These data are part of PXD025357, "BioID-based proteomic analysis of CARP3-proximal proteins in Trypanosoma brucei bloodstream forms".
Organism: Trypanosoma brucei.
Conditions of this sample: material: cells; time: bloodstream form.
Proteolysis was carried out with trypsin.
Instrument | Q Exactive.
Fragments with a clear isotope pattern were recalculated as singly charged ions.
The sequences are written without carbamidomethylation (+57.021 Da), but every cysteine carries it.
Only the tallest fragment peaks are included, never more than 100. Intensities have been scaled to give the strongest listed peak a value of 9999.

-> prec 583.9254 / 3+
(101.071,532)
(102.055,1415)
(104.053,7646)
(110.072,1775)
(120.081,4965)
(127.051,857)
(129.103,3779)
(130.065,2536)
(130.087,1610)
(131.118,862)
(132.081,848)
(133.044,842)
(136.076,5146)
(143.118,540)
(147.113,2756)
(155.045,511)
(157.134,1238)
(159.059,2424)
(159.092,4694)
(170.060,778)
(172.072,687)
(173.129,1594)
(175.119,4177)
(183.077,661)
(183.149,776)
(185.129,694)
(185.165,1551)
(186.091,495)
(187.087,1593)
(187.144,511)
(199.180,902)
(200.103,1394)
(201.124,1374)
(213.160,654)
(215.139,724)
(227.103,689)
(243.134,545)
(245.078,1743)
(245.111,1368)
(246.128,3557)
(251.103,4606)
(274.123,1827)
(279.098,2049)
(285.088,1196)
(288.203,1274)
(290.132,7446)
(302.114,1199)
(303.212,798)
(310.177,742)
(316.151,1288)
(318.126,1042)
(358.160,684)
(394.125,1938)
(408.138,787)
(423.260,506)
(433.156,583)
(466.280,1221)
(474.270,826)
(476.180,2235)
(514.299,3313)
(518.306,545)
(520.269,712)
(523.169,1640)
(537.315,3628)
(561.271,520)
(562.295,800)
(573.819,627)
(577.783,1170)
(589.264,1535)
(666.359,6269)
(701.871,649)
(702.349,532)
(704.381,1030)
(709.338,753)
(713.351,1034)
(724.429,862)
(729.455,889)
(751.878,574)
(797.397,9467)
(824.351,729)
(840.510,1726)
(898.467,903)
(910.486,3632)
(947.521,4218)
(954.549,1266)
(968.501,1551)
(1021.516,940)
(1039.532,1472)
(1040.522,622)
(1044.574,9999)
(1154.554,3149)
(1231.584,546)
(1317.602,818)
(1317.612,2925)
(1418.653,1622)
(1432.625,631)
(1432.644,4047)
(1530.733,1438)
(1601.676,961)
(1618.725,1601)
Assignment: MWDYDELMEAYKR (prob. 99%)
PTMs: none
Formula: C78H112N18O24S2
Calculated mass: 1748.7538 Da
Share of listed intensity explained: 42%
Backbone bonds with an ion: 12 of 12
Species: Trypanosoma brucei
Precursor neutral mass: 1748.754 Da
Order not shown by the fragments: none
Peaks accounted for:
immonium E	102.055
immonium M	104.053
immonium Y	136.076
immonium W	159.092
y1	175.119
a2	290.132
y2	303.212
b2	318.126
DEL internal	358.160
DYD internal	394.125
YDE internal	408.138
b3	433.156
y3	466.280
y8++	520.269
DYDE internal	523.169
y4	537.315
y9++	577.783
y5	666.359
y6	797.397
y7	910.486
y8-H2O	1021.516
y8	1039.532
y9	1154.554
y10	1317.612
y11	1432.644
y12	1618.725